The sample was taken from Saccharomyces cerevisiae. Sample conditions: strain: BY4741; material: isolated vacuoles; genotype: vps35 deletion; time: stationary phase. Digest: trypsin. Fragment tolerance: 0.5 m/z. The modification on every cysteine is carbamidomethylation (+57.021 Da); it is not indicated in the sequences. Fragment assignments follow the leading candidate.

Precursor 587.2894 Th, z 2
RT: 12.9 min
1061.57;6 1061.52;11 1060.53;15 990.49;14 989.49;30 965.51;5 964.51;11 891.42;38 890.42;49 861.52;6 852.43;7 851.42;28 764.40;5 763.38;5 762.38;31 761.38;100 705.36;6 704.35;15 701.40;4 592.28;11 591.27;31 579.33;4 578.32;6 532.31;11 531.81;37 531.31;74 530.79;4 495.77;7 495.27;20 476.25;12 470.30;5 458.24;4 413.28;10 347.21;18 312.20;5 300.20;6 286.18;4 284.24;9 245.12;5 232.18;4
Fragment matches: y2 +GR = 232.18 | y3 +N[Deamidated] = 347.21 | y4 +E = 476.25 | y5 +D = 591.27 | y6 +L = 704.35 | y7 +G = 761.38 | y8 +E = 890.42 | y9 +V = 989.49 | y9^2 = 495.27 | y10 +A = 1060.53 | y10^2 = 530.79 | b3 +IAV = 284.24 | b4 +E = 413.28 | b5 +G = 470.30 | y4-H2O = 458.24 | precursor-H2O^2 = 578.32 | y5 13C = 592.28 | y6 13C = 705.36 | y7 13C = 762.38 | y9 13C = 990.49 | y10 13C = 1061.52
Possible identities:
  IAVEGLDEN[Deamidated]GR (prob. 98%)
Mods: deamidation on N9
Molecular formula: C48H80N14O20
Calculated mass: 1172.5673 Da
Share of listed intensity explained: 60%
Backbone bonds with an ion: 9 of 10
From protein: Protein FMP42 (FMP42, Q04991)
Position in protein: 220-230
Organism: Saccharomyces cerevisiae
Neutral mass: 1172.564 Da
Residues whose order the peaks leave open: G10-R11